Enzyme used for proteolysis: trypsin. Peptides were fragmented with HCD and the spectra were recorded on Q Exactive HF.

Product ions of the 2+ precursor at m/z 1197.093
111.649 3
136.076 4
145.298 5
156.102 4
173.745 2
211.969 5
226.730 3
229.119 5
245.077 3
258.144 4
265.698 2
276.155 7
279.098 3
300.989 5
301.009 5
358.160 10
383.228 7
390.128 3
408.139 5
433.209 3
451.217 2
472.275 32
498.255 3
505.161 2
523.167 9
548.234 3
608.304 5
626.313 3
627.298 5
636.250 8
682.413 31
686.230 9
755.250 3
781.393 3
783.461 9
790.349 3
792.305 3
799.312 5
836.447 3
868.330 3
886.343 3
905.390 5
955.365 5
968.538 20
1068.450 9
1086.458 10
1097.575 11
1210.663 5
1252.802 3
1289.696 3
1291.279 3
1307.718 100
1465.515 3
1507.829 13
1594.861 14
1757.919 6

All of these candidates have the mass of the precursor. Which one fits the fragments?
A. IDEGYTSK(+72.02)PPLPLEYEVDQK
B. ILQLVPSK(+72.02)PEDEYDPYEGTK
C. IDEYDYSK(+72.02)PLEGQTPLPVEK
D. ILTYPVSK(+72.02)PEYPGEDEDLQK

C.

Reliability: 90%
Annotation: 276.16: y_2, 472.28: y_4, 682.41: y_6, 783.46: y_7, 968.54: y_9, 1097.58: y_10, 1210.66: y_11, 1307.72: y_12, 1507.83: y_13, 1594.86: y_14, 1757.92: y_15, 229.12: b_2, 358.16: b_3, 636.25: b_5, 799.31: b_6, 886.34: b_7, 1086.46: b_8, 258.14: y_2-18, 1289.70: y_12-18, 868.33: b_7-18, 1068.45: b_8-18, 245.08: internal DE, 279.10: internal YD, 390.13: internal DEY-18, 408.14: internal DEY, 433.21: internal YSK(+72.02)-18, 451.22: internal YSK(+72.02), 523.17: internal DEYD, 626.31: internal PLEGQT, 136.08: imm. Y